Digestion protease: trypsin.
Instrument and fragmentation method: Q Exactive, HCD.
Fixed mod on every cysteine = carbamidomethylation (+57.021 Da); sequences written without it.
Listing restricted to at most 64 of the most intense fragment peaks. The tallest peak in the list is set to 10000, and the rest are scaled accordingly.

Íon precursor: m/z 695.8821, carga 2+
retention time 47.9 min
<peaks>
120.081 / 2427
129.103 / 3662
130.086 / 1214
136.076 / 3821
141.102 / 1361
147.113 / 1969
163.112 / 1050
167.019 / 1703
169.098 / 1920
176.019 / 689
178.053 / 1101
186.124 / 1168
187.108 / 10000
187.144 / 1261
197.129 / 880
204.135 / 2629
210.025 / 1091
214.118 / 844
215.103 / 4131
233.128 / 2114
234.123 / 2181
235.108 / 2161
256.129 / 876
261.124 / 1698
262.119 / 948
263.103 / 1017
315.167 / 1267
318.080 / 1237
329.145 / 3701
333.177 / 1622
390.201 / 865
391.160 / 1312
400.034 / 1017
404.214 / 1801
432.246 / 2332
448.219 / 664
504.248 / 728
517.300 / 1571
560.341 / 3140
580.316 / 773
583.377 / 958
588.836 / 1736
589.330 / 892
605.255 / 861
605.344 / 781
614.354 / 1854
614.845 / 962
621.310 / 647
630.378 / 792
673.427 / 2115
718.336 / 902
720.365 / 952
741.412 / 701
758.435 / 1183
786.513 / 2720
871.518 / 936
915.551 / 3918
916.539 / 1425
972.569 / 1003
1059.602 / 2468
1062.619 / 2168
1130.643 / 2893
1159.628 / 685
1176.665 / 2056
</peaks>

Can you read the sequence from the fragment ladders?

The neutral mass is 1389.750 Da for the 2+ precursor at m/z 695.8821.

y ladder from the C-terminus, baseline water + proton = 19.018:
y1 147.113: +128.095 = K
y2 204.135: +57.022 = G
y3 333.177: +129.042 = E
y4 432.246: +99.069 = V
y5 560.341: +128.095 = K
y6 673.427: +113.086 = L/I
y7 786.513: +113.086 = L/I
y8 915.551: +129.038 = E
y9 1062.619: +147.068 = F
y10 1176.665: +114.046 = N
Intact peptide (MH+) less the final y ion: 214.09 = possibly D + V

With a proton (1.007) as the starting point, the b ladder from the N-terminus reads:
b2 215.103: +214.096 = possibly D + V
b3 329.145: +114.042 = N
b5 605.255: +276.110 = possibly E + F
b6 718.336: +113.081 = L/I

These steps get as far as {214.096}NFELLKVEGK, leaving the gaps open. Read L as L or I.

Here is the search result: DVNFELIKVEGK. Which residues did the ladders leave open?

The gap of 214.096 is DV, calculated 214.095.
Whole peptide: calculated 1389.750 Da, measured 1389.750.

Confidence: near certain
Marked peaks:
| m/z | ion |
|---|---|
| 120.081 | immonium F |
| 129.103 | y1-18 |
| 130.086 | y1-17 |
| 147.113 | y1 |
| 186.124 | y2-18 |
| 187.108 | a2 |
| 204.135 | y2 |
| 214.118 | int VN |
| 215.103 | b2 |
| 234.123 | int NF-28 |
| 262.119 | int NF |
| 315.167 | y3-18 |
| 329.145 | b3 |
| 333.177 | y3 |
| 390.201 | int FEL |
| 391.160 | int NFE |
| 432.246 | y4 |
| 504.248 | int NFEL |
| 560.341 | y5 |
| 580.316 | y10-17^2 |
| 588.836 | y10^2 |
| 605.255 | b5 |
| 673.427 | y6 |
| 718.336 | b6 |
| 786.513 | y7 |
| 915.551 | y8 |
| 1062.619 | y9 |
| 1159.628 | y10-17 |
| 1176.665 | y10 |